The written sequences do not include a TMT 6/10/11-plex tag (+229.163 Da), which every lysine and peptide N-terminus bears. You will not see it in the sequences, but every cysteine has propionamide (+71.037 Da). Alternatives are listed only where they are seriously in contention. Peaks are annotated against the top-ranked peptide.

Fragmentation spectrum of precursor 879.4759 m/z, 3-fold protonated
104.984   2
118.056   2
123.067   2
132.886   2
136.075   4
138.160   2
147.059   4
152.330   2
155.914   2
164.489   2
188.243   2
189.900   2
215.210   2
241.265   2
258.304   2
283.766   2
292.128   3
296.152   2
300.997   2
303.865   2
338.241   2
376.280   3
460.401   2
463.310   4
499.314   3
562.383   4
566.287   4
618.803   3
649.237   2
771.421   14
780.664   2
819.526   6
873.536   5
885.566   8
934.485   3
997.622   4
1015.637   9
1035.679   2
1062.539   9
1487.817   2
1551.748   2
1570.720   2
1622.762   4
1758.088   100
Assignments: y_1 = 376.280, y_2 = 463.310, y_3 = 562.383, y_6 = 819.526, y_8 = 1015.637, b_6 = 771.421, b_7 = 934.485, b_8 = 1062.539, y_8-H2O = 997.622, y_8-H2O 2+ = 499.314, imm Y = 136.075
Sequence: AQDAGVYQCLASNPVGTVVSK, 0.90
Modified residues: only the fixed ones | Molecular formula: C109[13C]8H192N28[15N]2O36S | Cleavages seen: 8 of 20 | Taxon: Mus musculus | Neutral mass: 2635.406 Da

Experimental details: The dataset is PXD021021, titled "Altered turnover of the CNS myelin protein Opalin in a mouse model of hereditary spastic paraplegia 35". Material from Mus musculus was analysed. Recorded for this sample: material: brain myelin; mixed conditions: wild type and FA2H knockout at 6, 13 and 17 months. Digested with trypsin. Recorded on LTQ Orbitrap Velos. Fragments with a clear isotope pattern were recalculated as singly charged ions.